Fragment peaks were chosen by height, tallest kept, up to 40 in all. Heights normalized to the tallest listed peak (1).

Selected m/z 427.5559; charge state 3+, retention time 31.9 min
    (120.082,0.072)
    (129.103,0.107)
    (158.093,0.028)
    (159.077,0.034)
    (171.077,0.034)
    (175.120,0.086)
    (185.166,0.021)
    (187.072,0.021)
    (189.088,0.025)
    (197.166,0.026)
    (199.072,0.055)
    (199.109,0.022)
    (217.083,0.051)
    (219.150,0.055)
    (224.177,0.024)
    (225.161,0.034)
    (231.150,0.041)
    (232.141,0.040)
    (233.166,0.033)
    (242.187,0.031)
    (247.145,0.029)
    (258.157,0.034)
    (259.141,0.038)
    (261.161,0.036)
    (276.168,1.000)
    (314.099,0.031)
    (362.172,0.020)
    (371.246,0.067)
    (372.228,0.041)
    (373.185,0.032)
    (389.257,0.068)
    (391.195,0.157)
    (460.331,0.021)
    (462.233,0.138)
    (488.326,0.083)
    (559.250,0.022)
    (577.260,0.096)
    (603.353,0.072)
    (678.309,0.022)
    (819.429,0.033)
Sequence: KLFVDTDADTR - 0.99
Share of listed intensity explained: 89%
Source protein: Uridine-cytidine kinase 2 (UCK2, Q9BZX2)
Species: Homo sapiens
Observed mass: 1279.646 Da
Order taken from the database: K1-L2
Fragment annotation: 276.17 (y2) | 391.20 (y3) | 462.23 (y4) | 577.26 (y5) | 175.12 (y1) | 488.33 (b4) | 120.08 (imm. F) | 603.35 (b5) | 389.26 (b3) | 371.25 (b3-H2O) | 219.15 (internal-FV-CO) | 199.07 (internal-DT-H2O) | 217.08 (internal-DT) | 372.23 (b3-NH3) | 259.14 (y2-NH3) | 261.16 (internal-LF) | 258.16 (y2-H2O) | 159.08 (internal-DA-CO) | 225.16 (b2-NH3) | 233.17 (internal-LF-CO) | 819.43 (b7) | 373.19 (y3-H2O) | 242.19 (b2) | 247.15 (internal-FV) | 158.09 (y1-NH3) | 189.09 (internal-DT-CO) | 224.18 (b2-H2O) | 559.25 (y5-H2O) | 678.31 (y6) | 460.33 (a4) | 187.07 (internal-DA) | 362.17 (internal-FVD)

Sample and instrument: Organism: Homo sapiens. Fragmentation by HCD.